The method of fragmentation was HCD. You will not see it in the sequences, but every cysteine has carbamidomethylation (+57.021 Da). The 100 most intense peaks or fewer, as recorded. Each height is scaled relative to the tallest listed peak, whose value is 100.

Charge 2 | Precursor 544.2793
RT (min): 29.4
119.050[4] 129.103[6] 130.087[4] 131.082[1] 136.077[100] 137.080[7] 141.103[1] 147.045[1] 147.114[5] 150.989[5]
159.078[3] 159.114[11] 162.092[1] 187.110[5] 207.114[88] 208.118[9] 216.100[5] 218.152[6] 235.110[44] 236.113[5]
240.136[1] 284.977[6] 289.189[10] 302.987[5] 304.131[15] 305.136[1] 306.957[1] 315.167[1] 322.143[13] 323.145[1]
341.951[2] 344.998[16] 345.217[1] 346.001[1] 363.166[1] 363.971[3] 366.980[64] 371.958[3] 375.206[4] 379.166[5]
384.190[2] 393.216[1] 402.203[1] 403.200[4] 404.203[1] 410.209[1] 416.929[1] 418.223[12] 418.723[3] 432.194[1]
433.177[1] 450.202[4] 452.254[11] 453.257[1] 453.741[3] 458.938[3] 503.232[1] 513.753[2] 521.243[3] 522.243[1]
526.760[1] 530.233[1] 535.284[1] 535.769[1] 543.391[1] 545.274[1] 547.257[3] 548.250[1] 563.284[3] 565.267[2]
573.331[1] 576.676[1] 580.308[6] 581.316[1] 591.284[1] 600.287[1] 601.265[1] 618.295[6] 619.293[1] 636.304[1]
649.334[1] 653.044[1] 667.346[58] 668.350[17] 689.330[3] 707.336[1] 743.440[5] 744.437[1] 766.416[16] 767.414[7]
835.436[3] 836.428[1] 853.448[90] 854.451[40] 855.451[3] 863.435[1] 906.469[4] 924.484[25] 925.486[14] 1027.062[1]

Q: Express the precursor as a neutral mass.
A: By the relation M = (m/z − 1.00728) × 2, M is 1086.544 Da.

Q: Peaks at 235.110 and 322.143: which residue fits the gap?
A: The residue matching the gap of 87.033 is serine (S), residue mass 87.032.

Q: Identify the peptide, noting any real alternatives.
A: YASVSQYAAK
Chance of being right: 0.99

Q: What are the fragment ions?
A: imm Y (136.077); y8 (853.448); a2 (207.114); y6 (667.346); b2 (235.110); y8 isotope (854.451); y9 (924.484); y6 isotope (668.350); y7 (766.416); b3-H2O (304.131); y9 isotope (925.486); b3 (322.143); y8-H2O^2 (418.223); y4 (452.254); int. SV-CO (159.114); y3 (289.189); a2 isotope (208.118); y7 isotope (767.414); imm Y isotope (137.080); y1-H2O (129.103); y2 (218.152); b6-H2O (618.295); y5 (580.308); int. SQ (216.100); y1 (147.114); int. SQY (379.166); b2 isotope (236.113); int. SV (187.110); int. SQYA (450.202); y9-H2O (906.469); b4-H2O (403.200); y1-NH3 (130.087); y5-NH3 (563.284); y9-H2O^2 (453.741); y8-H2O^2 isotope (418.723); int. AS (159.078); y8-H2O (835.436); y8 2nd isotope (855.451); y4 isotope (453.257); b3-H2O isotope (305.136); b6 (636.304); int. SVSQ (402.203); y5 isotope (581.316); b4-H2O isotope (404.203); b6-H2O isotope (619.293); y8-NH3 (836.428); int. QYA (363.166); int. VSQ (315.167); precursor-NH3^2 (535.769); int. AS-CO (131.082); b3 isotope (323.145); y6-H2O (649.334)

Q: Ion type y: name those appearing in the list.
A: y1, y2, y3, y4, y5, y6, y7, y8 and y9.

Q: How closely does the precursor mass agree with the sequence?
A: Referenced to the computed m/z of 544.2746, the error is +8.7 ppm.